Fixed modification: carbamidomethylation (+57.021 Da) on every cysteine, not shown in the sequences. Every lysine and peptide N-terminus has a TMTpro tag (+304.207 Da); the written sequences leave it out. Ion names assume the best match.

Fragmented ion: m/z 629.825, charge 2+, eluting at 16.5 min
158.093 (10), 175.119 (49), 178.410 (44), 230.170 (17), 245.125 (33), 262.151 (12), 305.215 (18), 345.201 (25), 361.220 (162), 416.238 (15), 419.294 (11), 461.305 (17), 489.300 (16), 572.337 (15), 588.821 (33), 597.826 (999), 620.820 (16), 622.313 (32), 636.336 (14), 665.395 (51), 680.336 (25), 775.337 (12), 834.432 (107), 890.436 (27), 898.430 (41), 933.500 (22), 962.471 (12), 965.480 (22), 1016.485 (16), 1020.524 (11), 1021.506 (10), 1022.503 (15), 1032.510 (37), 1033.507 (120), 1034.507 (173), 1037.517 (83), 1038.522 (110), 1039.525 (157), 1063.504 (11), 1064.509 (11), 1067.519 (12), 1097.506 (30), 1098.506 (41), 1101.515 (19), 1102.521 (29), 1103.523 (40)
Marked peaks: 175.12 y1, 262.15 y2, 361.22 y3, 489.30 b2, 636.34 b3, 898.43 b5, 158.09 y1-NH3, 245.13 y2-NH3, 572.34 b3-CH4SO, 834.43 b5-CH4SO, 933.50 b6-CH4SO, 461.31 a2, 597.83 precursor-CH4SO++, 620.82 precursor-H2O++, 305.22 whole tag
Likeliest peptide: PSM[Oxidation]FDVSR - 0.80
Measured neutral mass: 1257.635 Da

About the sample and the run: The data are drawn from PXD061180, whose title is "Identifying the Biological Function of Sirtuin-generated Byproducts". The sample originates from Homo sapiens. Experimental condition: strain: HCT116; material: cell lysate; extract: soluble fraction after 48-58 °C heat gradient; multiplexed treatments: water control, O-acetyl-ADP-ribose, ADP-ribose, nicotinamide, NAD, AMP (1 mM each). Cleaved with trypsin. The peptide ions were fragmented by HCD; the mass spectrometer was Orbitrap Fusion Lumos.